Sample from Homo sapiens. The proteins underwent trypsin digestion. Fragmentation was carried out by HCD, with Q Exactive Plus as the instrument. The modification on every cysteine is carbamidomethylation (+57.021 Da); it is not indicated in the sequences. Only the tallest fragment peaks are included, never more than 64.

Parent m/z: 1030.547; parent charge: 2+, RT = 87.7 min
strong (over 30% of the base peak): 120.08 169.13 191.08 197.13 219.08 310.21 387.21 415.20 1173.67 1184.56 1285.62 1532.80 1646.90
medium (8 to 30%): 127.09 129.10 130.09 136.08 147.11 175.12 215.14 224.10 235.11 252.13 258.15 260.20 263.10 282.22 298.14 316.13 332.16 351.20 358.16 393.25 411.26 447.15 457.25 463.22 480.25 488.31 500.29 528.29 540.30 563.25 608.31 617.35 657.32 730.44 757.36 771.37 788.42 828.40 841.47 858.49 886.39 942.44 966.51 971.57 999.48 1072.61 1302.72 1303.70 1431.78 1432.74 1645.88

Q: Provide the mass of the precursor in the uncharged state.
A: 2059.079 Da = 2 × (m/z − 1.00728).

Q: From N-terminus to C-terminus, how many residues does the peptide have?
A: It has 18 residues.

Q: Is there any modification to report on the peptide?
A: Yes, this peptide carries oxidation on M1.

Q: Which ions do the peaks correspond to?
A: y1 +K at 147.11; y2 +I at 260.20; y4 +DI at 488.31; y5 +E at 617.35; y6 +L at 730.44; y7 +Q at 858.49; y8 +L at 971.57; y9 +T at 1072.61; y10 +T at 1173.67; y11 +E at 1302.72; y13 +TE at 1532.80; y14 +I at 1645.88; b2 +M[Oxidation]A at 219.08; b3 +P at 316.13; b4 +V at 415.20; b5 +I at 528.29; y1-H2O at 129.10; y1-NH3 at 130.09; y7-NH3 at 841.47; b3-CH4SO at 252.13; b4-CH4SO at 351.20; a2 at 191.08; a4 at 387.21; a5 at 500.29; internal PVI at 310.21; internal PVIT at 411.26; internal PVITE at 540.30; y14 M+1 at 1646.90

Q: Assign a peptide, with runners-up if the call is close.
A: M[Oxidation]APVITEETTLQLEDIIK
Posterior probability: 0.99

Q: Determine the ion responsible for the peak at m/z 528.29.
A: What appears at m/z 528.29 is b5, namely the first 5 residues (MAPVI), charge 1+.

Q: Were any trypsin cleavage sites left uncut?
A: Zero.

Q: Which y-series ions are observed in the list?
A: y1, y2, y4, y5, y6, y7, y8, y9, y10, y11, y13 and y14.

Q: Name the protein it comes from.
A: U3 small nucleolar ribonucleoprotein protein MPP10 (MPHOSPH10, O00566), residues 413 to 430.